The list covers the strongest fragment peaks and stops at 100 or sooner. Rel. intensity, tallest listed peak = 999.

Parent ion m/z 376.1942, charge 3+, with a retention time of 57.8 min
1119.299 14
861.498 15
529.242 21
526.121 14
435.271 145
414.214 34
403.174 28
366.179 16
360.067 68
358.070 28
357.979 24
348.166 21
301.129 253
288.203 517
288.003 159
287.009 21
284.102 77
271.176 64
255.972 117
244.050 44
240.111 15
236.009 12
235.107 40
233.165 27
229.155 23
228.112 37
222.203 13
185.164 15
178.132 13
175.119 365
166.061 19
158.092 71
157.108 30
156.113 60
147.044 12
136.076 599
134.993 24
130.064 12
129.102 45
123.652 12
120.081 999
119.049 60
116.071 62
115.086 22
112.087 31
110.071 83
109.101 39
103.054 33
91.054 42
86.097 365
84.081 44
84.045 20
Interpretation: YHIDYFLR
Match confidence: near certain, 99%
Mods: none | Theoretical neutral mass: 1125.5607 Da | Precursor error: +0.0 ppm | From protein: Glucose-1-phosphate adenylyltransferase, GlgD subunit (glgD, A0A0B6AMZ8) | Organism: Priestia megaterium | Measured neutral mass: 1125.561 Da
Interpreted peaks: imm(L/I) at 86.097, imm(H) at 110.071, imm(R-17) at 112.087, imm(F) at 120.081, imm(Y) at 136.076, y(1)-18 at 157.108, y(1)-17 at 158.092, y(1) at 175.119, y(2)-17 at 271.176, y(2) at 288.203, b(2) at 301.129, HID internal at 366.179, b(3) at 414.214, y(3) at 435.271, b(4) at 529.242

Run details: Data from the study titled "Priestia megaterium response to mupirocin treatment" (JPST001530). Taxon: Priestia megaterium NBRC 15308 = ATCC 14581. The protein sample was treated with trypsin for digestion. Data were collected on Q Exactive.